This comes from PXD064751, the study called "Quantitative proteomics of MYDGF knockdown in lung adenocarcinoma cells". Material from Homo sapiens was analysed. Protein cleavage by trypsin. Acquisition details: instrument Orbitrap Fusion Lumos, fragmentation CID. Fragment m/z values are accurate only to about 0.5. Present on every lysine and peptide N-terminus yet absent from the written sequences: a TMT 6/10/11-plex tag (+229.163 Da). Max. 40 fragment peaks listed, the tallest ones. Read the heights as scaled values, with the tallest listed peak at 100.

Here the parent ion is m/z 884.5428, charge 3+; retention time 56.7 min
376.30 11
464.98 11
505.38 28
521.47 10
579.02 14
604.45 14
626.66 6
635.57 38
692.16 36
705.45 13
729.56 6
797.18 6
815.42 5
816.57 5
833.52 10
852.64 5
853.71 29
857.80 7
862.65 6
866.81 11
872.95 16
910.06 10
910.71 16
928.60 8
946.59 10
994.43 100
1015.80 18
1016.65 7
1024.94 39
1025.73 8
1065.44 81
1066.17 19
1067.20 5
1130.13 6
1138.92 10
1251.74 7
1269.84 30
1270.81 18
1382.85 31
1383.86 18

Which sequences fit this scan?
GDTLLQALDLLPLLIQTVEK, probability 99%

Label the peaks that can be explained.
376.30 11 y1
464.98 11 b7²⁺ or y6-H2O²⁺
505.38 28 y2
521.47 10 b8²⁺ or y7-H2O²⁺
579.02 14 b9²⁺
604.45 14 y3
626.66 6 ?
635.57 38 b10²⁺
692.16 36 y10²⁺ or b11²⁺
705.45 13 y4
729.56 6 b5
797.18 6 ?
815.42 5 y5-H2O
816.57 5 ?
833.52 10 y5
852.64 5 ?
853.71 29 b14²⁺ or y13-H2O²⁺
857.80 7 ?
862.65 6 y13²⁺
866.81 11 ?
872.95 16 ?
910.06 10 b15²⁺
910.71 16 ?
928.60 8 ?
946.59 10 y6
994.43 100 ?
1015.80 18 b17-H2O²⁺
1016.65 7 ?
1024.94 39 b17²⁺
1025.73 8 ?
1065.44 81 b18-H2O²⁺
1066.17 19 y17-H2O²⁺
1067.20 5 ?
1130.13 6 ?
1138.92 10 b19²⁺
1251.74 7 ?
1269.84 30 y9
1270.81 18 y9 isotope
1382.85 31 b11 or y10
1383.86 18 ?

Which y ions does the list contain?
y1, y2, y3, y4, y5, y6, y9 and y13.

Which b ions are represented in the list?
b5, b9, b10, b15, b17 and b19.

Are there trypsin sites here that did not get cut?
Zero.